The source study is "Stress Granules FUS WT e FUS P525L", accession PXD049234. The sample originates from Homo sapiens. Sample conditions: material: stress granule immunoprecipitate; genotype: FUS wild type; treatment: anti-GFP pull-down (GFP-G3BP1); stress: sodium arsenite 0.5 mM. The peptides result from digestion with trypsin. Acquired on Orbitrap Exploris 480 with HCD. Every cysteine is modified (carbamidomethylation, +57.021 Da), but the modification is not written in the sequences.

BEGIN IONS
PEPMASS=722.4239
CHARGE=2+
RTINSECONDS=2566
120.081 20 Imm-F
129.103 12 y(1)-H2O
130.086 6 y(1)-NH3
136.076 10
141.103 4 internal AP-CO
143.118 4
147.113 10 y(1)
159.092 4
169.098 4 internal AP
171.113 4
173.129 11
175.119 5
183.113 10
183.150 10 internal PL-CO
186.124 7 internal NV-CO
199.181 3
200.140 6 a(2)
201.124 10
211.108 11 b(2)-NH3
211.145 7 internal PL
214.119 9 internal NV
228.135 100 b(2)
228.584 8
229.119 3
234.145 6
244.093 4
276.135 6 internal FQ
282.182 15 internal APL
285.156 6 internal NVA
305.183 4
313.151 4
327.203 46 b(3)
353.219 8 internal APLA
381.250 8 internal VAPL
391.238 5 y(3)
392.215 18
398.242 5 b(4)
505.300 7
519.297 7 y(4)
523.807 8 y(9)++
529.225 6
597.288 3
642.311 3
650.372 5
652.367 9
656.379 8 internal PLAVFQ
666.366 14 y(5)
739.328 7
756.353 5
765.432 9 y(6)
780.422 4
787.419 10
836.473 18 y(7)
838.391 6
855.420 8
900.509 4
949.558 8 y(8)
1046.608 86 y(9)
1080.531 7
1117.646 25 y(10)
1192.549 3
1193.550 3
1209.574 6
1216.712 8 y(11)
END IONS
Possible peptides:
  LNVAPLAVFQMLK: 0.99
PTMs: none; Share of listed intensity explained: 71%; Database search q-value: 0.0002; Measured neutral mass: 1442.833 Da; Order not fixed by the main ion series: L1-N2, M11-L12
Looks chimeric with: LGEDNINVVEGNEQFISASK (3+, m/z 721.69): b(2) 171.113, y(2) 234.145, y(3) 305.183, y(4) 392.215, y(5) 505.300, b(5) 529.225, b(6) 642.311, y(6) 652.367, b(7) 756.353, y(7) 780.422, b(8) 855.420, y(10) 1080.531, y(11) 1209.574